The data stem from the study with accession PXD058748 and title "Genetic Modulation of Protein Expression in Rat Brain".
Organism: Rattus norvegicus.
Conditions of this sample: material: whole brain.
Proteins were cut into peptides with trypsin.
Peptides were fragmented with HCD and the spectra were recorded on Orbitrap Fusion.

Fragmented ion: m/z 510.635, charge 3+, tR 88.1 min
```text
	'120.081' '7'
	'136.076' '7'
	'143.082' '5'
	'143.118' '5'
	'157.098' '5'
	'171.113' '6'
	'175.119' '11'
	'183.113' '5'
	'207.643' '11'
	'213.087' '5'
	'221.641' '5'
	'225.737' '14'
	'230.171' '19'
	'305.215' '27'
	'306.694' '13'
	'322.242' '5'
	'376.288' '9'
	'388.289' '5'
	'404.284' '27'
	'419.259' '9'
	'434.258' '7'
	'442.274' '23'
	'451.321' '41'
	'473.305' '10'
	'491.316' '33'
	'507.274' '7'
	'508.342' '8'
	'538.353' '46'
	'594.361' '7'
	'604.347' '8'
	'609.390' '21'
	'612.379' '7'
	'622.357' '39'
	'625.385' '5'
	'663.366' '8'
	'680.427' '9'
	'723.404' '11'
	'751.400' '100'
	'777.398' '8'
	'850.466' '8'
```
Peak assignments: 143.082 [int. AA]; 143.118 [int. VA-CO]; 171.113 [int. VA]; 305.215 [cleaved tag]; 376.288 [a1]; 404.284 [b1]; 451.321 [y1]; 473.305 [b2-H2O]; 491.316 [b2]; 538.353 [y2]; 594.361 [a3]; 604.347 [b3-H2O]; 609.390 [y3]; 622.357 [b3]; 680.427 [y4]; 723.404 [a4]; 751.400 [b4]; 850.466 [b5]
Candidate: [+304.2071]-VSMEVAASK[+304.2071]
Estimated confidence: firm, 99%
Modifications: a TMTpro tag on the N-terminus and a TMTpro tag on K9
Molecular formula: C54[13C]14H118N12[15N]4O20S
Intensity explained: 68%
Cleavages seen: 8 of 8
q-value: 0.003
Source protein: 1-acylglycerol-3-phosphate O-acyltransferase 3 (Predicted), isoform CRA_b (Agpat3, A6JK33)
Observed mass: 1528.883 Da